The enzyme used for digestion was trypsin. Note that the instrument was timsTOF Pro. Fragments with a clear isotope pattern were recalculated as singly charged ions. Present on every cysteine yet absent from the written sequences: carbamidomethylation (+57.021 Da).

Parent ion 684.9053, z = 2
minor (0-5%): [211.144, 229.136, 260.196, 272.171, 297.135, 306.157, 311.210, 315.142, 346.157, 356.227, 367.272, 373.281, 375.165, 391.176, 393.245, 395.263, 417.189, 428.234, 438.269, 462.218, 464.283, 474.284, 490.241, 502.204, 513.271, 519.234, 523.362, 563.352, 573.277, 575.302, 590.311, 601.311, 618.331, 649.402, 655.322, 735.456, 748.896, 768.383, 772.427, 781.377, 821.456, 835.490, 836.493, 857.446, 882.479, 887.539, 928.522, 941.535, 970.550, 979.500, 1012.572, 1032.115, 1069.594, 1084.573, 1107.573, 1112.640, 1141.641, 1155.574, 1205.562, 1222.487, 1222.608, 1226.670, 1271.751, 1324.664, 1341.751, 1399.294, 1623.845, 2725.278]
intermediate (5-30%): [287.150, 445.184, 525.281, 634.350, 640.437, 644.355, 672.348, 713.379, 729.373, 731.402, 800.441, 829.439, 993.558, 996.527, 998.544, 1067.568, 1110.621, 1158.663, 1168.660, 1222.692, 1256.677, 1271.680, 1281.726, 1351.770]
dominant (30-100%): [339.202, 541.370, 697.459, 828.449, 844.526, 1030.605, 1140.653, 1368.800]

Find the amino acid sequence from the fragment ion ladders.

The neutral mass calculated from the precursor m/z 684.9053 and charge 2+ is 1367.796 Da.

The y series is read from the C-terminus and starts from water plus a proton (19.018):
y2 260.196: +241.178 = perhaps K + L/I (order unknown)
y3 373.281: +113.085 = L/I
y5 541.370: +168.089 = perhaps A + P (order unknown)
y6 640.437: +99.067 = V
y7 697.459: +57.022 = G
y8 844.526: +147.067 = F
y9 1030.605: +186.079 = W
y10 1158.663: +128.058 = Q
y11 1271.751: +113.088 = L/I
From the end of the y ladder to the whole peptide (MH+): 97.05 = P

b ladder, starting at 1.007 for a proton, read from the N-terminus:
b2 211.144: +210.137 = perhaps L/I + P (order unknown)
b3 339.202: +128.058 = Q
b4 525.281: +186.079 = W
b5 672.348: +147.067 = F
b6 729.373: +57.025 = G
b? 996.527: +267.154 = a stretch that the mass alone does not identify
b? 1222.692: +226.165 = a gap consistent with L/I + L/I
Last b ion to whole peptide (MH+, less water): 128.10 = K

Given the precursor mass, the b ion at 1222.692 and the y ion at 260.196 break bonds that are 113.08 apart: L/I

Partial sequence: PLQWFGV<gap 168.089>LLK. Each L may be isoleucine.

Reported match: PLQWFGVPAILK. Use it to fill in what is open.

The gap of 168.089 is PA, calculated 168.090.
The peptide's calculated mass is 1367.797 Da.

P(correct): 0.99
Ion assignments:
260.20  y2
373.28  y3
541.37  y5
640.44  y6
697.46  y7
844.53  y8
1030.61  y9
1158.66  y10
1271.75  y11
211.14  b2
339.20  b3
525.28  b4
672.35  b5
729.37  b6
996.53  b9
1222.69  b11
1141.64  y10-NH3
655.32  b5-NH3
979.50  b9-NH3
311.21  a3
644.36  a5
1368.80  precursor
287.15  internal QW-CO
315.14  internal QW
391.18  internal WFG
395.26  internal PAIL
490.24  internal WFGV
519.23  internal QWFG